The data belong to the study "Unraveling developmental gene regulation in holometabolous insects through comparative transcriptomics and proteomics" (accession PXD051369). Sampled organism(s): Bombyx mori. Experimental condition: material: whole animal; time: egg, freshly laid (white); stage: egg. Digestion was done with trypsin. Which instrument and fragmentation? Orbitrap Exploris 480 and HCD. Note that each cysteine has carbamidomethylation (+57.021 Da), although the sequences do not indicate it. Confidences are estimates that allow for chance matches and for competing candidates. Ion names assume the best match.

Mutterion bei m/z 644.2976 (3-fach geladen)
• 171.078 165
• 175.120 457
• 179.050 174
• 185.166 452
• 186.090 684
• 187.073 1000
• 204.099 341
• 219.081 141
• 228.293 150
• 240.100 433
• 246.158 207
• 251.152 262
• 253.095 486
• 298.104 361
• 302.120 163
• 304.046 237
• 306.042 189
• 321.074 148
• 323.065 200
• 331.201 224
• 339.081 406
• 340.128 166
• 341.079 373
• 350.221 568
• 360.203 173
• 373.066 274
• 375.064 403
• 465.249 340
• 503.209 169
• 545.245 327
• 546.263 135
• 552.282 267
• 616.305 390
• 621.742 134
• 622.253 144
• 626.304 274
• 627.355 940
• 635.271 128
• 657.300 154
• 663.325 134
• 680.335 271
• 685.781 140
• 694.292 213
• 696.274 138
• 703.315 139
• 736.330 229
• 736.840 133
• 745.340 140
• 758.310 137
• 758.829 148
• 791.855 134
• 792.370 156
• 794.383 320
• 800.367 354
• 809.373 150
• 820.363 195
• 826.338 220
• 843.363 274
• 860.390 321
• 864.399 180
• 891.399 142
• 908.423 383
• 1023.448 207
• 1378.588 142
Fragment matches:
204.10 y2+ +QG
860.39 y7+
1023.45 y8+ +Y
350.22 b3+ +VIH
465.25 b4+ +D
552.28 b5+ +S
680.34 b6+ +Q
794.38 b7+ +N
908.42 b8+ +N
736.33 b12++
800.37 b13++ +Q
864.40 b14++ +Q
186.09 y2-H2O+
187.07 y2-NH3+
843.36 y7-NH3+
891.40 b8-NH3+
791.86 b13-NH3++
185.17 a2+
340.13 int. HDS
Best candidate: VIHDSQNNYDREQQQG
Estimated confidence: very strong, 99%
PTMs: none | Molecular formula: C78H119N27O31 | Monoisotopic mass: 1929.8565 Da | Precursor mass error: +7.5 ppm | Bonds covered: 10 of 15 | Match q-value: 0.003 | Source protein: Vitellogenin (VG, Q27309) | Position in protein: 156-171 | Protein's organism: Bombyx mori | Observed mass: 1929.871 Da | Cleavage: one end was not made by the enzyme | Residues whose order the peaks leave open: V1-H3, D10-E12, Q15-G16